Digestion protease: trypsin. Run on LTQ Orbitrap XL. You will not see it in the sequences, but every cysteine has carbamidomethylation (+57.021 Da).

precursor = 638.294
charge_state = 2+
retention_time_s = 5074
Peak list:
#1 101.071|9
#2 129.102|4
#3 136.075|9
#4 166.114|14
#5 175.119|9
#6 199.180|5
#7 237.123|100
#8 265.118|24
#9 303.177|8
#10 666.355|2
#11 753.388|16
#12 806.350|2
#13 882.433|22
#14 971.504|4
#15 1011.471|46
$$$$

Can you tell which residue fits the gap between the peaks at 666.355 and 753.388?
Gap 87.033: serine (S), residue mass 87.032.

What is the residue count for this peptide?
The peptide is 10 residues long.

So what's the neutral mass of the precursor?
Neutral mass: 1274.573 Da; formula: (m/z − 1.00728) × 2.

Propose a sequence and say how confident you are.
TYEESYNLTR - firm, 99%

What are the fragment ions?
* 136.075 = Imm-Y
* 175.119 = y1+
* 237.123 = a2+
* 265.118 = b2+
* 666.355 = y5+
* 753.388 = y6+
* 882.433 = y7+
* 1011.471 = y8+